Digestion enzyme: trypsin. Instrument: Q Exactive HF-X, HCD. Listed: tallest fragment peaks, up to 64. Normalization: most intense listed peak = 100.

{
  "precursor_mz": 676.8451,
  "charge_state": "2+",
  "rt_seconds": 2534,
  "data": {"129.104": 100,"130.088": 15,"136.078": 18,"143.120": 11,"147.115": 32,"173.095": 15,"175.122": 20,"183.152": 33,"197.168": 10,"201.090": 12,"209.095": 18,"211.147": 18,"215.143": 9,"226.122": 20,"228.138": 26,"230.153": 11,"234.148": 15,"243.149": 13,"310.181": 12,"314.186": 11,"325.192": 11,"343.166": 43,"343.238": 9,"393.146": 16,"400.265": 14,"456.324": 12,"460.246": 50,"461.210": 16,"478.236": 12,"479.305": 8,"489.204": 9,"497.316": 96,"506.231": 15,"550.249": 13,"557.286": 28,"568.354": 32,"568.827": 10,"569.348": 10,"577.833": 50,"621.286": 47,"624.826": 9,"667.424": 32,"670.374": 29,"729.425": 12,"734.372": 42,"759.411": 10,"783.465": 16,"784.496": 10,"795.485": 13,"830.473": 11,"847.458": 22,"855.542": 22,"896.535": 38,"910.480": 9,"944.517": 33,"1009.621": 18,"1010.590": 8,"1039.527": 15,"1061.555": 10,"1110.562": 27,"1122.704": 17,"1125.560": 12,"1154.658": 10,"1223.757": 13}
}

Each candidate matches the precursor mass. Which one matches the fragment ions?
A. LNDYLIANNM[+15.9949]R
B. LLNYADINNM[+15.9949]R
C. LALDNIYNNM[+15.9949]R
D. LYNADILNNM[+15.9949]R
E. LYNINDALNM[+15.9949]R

Candidate A, LNDYLIANNM[+15.9949]R. The matched b and y ions number 8 for A, 2 for B, 2 for C, 2 for D and 1 for E.

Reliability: very strong, 99%
Ions assigned: 136.08 [imm(Y)]; 175.12 [y1]; 228.14 [b2]; 343.17 [b3]; 478.24 [a4]; 489.20 [b4-NH3]; 506.23 [b4]; 550.25 [y4]; 557.29 [y5-CH4SO]; 621.29 [y5]; 670.37 [y6-CH4SO]; 734.37 [y6]; 847.46 [y7]; 1061.56 [y9-CH4SO]; 1125.56 [y9]
Likely also present: KTLLTQVAPPGVK (2+, m/z 676.43): 147.12 [y1]; 230.15 [b2]; 343.24 [b3]; 456.32 [b4]; 497.32 [y5]; 568.35 [y6]; 667.42 [y7]; 795.49 [y8]; 855.54 [b8]; 896.54 [y9]; 1009.62 [y10]; 1122.70 [y11]; 1223.76 [y12]